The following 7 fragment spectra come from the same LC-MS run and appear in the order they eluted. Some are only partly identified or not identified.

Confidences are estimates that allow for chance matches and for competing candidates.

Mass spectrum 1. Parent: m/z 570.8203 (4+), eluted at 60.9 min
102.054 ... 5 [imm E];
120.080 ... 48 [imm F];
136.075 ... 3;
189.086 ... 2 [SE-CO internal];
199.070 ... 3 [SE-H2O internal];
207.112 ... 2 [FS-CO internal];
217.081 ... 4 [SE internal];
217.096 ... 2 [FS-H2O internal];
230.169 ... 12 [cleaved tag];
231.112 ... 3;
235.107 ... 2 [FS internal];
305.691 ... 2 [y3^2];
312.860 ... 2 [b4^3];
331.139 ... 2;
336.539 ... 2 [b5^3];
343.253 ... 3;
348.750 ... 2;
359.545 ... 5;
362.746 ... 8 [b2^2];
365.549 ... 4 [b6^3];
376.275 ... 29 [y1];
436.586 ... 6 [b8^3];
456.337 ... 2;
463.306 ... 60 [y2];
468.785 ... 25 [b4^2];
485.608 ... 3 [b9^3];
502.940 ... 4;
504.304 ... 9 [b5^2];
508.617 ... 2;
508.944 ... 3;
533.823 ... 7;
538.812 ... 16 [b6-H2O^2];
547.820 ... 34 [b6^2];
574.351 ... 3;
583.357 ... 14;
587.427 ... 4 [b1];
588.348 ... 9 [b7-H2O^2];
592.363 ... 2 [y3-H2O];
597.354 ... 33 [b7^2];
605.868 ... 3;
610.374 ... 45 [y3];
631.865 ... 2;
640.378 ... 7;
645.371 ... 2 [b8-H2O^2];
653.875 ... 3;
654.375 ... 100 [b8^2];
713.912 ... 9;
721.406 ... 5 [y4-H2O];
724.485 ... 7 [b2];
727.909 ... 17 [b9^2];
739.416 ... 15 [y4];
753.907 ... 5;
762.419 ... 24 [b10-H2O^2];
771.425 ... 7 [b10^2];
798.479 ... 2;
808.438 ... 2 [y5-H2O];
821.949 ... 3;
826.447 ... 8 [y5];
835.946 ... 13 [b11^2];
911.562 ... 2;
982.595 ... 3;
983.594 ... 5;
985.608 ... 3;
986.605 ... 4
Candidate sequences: {"[TMT6plex]-K[TMT6plex]HPDASVNFSEFSK[TMT6plex]": 0.99}

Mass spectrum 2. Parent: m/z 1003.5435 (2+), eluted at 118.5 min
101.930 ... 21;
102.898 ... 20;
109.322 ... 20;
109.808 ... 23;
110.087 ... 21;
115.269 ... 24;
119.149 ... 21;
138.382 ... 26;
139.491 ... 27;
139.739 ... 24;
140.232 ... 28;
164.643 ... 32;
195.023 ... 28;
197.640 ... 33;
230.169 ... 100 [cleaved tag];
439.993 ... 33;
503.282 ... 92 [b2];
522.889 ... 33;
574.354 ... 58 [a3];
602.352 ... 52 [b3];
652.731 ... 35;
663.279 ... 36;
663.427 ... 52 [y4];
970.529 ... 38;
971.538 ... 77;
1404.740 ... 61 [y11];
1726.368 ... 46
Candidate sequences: {"[TMT6plex]-LC[Carbamidomethyl]VPAMNVNDSVTK[TMT6plex]": 0.60}

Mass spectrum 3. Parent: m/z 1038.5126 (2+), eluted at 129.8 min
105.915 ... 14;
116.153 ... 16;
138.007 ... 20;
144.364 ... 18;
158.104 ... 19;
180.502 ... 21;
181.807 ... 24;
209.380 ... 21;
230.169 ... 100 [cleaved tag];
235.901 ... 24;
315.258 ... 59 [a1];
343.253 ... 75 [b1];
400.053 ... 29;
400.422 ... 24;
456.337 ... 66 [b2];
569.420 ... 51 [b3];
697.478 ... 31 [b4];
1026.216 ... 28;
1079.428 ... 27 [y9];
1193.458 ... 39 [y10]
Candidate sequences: {"[TMT6plex]-LIIQWNGPESNC[Carbamidomethyl]MER": 0.90}

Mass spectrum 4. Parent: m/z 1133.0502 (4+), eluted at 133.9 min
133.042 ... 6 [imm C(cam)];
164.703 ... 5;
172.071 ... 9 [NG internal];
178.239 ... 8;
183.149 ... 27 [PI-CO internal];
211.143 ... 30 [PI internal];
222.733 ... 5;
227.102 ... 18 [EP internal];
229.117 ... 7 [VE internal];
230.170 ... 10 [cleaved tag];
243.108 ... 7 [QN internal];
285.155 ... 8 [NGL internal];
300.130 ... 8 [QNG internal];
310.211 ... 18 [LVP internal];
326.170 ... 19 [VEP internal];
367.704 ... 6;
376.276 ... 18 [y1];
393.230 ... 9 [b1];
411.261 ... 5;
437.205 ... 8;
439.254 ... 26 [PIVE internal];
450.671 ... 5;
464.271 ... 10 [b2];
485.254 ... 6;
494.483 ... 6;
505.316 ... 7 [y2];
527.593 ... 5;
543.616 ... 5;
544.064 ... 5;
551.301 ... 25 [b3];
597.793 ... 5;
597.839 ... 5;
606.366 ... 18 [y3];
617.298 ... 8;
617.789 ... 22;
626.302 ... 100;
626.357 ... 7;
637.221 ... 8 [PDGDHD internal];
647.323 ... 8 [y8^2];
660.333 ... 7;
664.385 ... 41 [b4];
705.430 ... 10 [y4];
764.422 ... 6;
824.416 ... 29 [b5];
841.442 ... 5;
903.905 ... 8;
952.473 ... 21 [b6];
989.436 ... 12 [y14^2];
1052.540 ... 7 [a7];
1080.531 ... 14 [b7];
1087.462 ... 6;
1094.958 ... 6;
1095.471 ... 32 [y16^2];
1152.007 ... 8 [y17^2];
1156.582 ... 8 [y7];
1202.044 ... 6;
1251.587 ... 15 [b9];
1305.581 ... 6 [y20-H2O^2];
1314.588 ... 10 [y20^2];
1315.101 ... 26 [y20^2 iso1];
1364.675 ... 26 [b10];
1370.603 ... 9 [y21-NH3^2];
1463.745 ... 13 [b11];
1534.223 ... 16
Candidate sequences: {"[TMT6plex]-YASIC[Carbamidomethyl]QQNGLVPIVEPEVLPDGDHDMEHC[Carbamidomethyl]QYVTEK[TMT6plex]": 0.99}

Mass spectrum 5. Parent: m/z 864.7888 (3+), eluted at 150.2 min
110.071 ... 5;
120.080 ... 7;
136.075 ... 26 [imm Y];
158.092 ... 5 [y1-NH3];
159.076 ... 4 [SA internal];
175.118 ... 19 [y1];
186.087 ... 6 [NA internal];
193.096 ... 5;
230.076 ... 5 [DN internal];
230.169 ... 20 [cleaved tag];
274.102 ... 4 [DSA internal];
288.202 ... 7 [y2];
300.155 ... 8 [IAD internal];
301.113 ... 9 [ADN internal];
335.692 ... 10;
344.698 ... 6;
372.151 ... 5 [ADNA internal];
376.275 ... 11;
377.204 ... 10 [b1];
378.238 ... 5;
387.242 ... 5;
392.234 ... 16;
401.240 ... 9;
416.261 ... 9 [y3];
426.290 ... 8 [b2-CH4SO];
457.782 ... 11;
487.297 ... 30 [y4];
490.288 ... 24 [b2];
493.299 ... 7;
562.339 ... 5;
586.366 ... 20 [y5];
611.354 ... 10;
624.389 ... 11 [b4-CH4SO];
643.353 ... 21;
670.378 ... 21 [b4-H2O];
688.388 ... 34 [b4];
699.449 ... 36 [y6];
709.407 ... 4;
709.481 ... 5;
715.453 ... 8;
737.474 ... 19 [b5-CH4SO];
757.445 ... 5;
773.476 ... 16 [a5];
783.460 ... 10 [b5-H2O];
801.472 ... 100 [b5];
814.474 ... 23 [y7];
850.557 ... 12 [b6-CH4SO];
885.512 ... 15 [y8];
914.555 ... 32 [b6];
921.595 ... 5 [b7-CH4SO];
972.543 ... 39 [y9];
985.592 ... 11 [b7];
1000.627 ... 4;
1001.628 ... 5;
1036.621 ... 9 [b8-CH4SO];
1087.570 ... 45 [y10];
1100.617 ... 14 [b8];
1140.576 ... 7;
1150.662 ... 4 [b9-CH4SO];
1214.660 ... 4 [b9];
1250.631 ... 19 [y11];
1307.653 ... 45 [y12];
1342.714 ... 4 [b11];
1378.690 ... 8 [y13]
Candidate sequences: {"[TMT6plex]-M[Oxidation]LPTIIADNAGYDSADLVAQLR": 0.99}

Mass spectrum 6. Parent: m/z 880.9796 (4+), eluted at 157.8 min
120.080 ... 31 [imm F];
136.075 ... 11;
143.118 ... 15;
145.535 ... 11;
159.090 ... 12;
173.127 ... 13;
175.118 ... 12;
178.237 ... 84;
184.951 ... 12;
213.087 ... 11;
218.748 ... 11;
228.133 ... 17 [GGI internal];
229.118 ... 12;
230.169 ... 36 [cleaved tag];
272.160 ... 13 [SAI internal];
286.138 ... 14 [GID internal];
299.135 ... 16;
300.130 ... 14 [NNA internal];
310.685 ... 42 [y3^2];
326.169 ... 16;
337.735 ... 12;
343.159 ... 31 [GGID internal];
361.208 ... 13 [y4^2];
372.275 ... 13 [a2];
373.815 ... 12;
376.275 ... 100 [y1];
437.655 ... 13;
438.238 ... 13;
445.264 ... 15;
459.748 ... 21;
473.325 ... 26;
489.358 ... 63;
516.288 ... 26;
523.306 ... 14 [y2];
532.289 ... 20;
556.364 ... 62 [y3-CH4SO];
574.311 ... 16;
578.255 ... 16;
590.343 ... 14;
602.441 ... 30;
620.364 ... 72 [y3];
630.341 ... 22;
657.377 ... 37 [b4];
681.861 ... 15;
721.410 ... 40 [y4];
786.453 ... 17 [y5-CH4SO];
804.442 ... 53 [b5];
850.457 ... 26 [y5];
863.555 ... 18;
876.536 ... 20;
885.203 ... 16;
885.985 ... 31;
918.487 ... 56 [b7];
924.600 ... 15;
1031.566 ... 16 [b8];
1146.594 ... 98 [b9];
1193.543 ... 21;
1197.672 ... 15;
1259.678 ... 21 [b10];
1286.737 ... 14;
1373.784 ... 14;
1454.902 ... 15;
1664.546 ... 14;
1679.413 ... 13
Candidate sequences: {"[TMT6plex]-AVEQFGGIDILVNNASAISLTNTLETPM[Oxidation]K[TMT6plex]": 0.90}

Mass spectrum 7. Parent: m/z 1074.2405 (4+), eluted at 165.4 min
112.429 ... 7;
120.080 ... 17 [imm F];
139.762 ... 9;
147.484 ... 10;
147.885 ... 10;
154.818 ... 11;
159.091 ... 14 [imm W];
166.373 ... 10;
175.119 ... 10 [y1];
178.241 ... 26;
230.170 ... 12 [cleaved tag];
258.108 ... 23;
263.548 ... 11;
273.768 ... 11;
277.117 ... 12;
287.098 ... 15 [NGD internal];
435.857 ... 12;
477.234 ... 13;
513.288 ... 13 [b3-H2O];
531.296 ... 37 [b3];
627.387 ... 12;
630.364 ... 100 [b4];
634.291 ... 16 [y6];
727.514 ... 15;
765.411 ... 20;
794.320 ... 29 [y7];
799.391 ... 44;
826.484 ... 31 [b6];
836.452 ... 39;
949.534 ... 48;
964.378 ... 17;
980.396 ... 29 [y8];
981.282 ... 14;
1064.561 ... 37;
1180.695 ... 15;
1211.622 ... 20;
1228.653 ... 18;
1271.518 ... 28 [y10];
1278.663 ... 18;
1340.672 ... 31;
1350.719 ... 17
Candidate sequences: {"[TMT6plex]-ATEVPVSWESFNNGDC[Carbamidomethyl]FILDLGNDIYQWC[Carbamidomethyl]GSNSNR": 0.90}

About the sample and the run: Organism: Felis catus. Recorded for this sample: material: kidney cortex. Proteins were digested with trypsin. Mass spectrometer used: Orbitrap Fusion Lumos.